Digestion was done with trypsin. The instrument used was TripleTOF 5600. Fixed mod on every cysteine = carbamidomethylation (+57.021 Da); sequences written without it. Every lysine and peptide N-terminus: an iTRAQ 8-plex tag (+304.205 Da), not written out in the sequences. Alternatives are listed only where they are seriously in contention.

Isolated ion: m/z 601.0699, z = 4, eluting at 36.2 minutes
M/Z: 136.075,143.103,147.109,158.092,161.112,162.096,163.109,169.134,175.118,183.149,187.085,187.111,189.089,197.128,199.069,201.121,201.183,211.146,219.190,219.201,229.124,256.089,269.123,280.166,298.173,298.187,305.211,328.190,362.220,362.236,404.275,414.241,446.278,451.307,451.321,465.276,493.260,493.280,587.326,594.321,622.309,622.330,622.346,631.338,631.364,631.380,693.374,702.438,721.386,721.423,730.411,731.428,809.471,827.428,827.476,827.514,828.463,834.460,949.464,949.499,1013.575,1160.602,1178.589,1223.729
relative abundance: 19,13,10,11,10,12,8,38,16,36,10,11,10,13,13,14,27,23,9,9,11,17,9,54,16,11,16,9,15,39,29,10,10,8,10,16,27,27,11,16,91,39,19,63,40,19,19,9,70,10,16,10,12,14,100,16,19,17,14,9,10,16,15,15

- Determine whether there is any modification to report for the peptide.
  None.

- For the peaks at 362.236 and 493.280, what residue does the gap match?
  A residue mass of 131.040, that of methionine (M), matches the observed gap of 131.044.

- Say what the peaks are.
  y1 +R = 175.118, y4 +TLG = 446.278, y7 +GGA = 631.364, y8 +V = 730.411, y9 +P = 827.476, y9^2 = 414.241, y11 +SV = 1013.575, y13 +PL = 1223.729, b1 +G = 362.236, b2 +M = 493.280, b3 +E = 622.309, b4 +V = 721.386, b5 +I = 834.460, b6 +D = 949.499, b9 +TGA = 1178.589, y1-NH3 = 158.092, y9-H2O = 809.471, b9-H2O = 1160.602, a2 = 465.276, a3 = 594.321, int(VP-CO) = 169.134, int(PL-CO) = 183.149, int(VP) = 197.128, int(PL) = 211.146, int(VID) = 328.190, cleaved tag = 305.211

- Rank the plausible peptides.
  GMEVIDTGAPLSVPVGGATLGR (99%)

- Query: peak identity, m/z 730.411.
  The signal at m/z 730.411 is annotated y8: the last 8 residues (VGGATLGR), charge 1+.

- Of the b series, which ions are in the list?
  b1, b2, b3, b4, b5, b6 and b9.

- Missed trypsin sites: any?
  Zero missed sites.